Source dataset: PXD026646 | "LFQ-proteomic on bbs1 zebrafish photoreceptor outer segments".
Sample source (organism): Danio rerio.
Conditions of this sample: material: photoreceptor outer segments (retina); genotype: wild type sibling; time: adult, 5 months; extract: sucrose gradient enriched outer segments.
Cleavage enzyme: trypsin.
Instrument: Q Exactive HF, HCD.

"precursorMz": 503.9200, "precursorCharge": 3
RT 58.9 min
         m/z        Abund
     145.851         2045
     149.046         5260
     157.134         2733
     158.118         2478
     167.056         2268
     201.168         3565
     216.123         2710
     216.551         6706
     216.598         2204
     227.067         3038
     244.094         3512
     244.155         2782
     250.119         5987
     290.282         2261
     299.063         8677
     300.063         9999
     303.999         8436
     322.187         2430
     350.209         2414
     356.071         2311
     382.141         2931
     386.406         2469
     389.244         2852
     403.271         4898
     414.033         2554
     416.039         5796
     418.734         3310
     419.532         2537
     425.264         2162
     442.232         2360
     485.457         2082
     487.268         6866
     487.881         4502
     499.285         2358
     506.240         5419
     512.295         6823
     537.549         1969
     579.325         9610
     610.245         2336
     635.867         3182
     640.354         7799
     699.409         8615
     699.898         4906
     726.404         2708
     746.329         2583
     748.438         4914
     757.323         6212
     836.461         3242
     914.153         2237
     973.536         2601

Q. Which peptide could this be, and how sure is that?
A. DEHLDFIQSHIR [99%]

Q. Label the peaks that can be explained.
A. y3+ at 425.264; y4+ at 512.295; y5+ at 640.354; b3+ at 382.141; b5+ at 610.245; b6+ at 757.323; b2-H2O+ at 227.067

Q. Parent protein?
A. Dynein light intermediate chain (dync1li1, Q1LUM9), residues 244 to 255.

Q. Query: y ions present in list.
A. y3, y4 and y5.

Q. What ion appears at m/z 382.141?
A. The ion b3+ accounts for m/z 382.141: the first 3 residues (DEH), charge 1+.